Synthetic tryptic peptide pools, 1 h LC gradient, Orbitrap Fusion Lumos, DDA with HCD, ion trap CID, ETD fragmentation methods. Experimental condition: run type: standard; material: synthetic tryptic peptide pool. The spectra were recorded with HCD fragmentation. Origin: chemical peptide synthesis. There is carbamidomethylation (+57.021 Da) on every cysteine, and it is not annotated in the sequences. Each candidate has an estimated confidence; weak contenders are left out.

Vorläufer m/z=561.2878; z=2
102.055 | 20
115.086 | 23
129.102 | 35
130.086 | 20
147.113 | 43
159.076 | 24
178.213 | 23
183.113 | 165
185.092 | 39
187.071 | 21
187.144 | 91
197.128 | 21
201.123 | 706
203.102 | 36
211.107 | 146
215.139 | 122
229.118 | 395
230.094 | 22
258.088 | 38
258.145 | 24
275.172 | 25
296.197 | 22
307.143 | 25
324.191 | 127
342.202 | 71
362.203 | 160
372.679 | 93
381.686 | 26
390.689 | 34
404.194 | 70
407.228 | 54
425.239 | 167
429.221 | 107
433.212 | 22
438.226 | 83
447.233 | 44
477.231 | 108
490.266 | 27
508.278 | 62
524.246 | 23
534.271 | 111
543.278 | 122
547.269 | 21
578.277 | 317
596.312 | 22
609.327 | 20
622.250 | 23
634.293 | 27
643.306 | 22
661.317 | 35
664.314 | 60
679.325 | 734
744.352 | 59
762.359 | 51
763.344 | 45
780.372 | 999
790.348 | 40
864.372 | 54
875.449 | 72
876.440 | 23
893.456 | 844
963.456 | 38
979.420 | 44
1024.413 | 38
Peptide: EVLTTTDSQK, near certain
PTMs: none | Calculated monoisotopic mass: 1120.5612 Da | Precursor mass error: -0.1 ppm | Peptide ends: one end was not made by the enzyme
Matched peaks:
ion	m/z
a1+	102.055
y1-H2O+	129.102
y1-NH3+	130.086
y1+	147.113
internal-TT-H2O	185.092
internal-LT-CO	187.144
internal-LT-H2O	197.128
a2+	201.123
internal-TT	203.102
b2-H2O+	211.107
internal-LT	215.139
b2+	229.118
y2-NH3+	258.145
y2+	275.172
b3-H2O+	324.191
b3+	342.202
y3+	362.203
y7-H2O++	381.686
y7++	390.689
b4-H2O+	425.239
y8-H2O++	438.226
y8++	447.233
y4+	477.231
y5+	578.277
y6-H2O+	661.317
y6+	679.325
y7-H2O+	762.359
y7-NH3+	763.344
y7+	780.372
y8-H2O+	875.449
y8-H2O+ 13C	876.440
y8+	893.456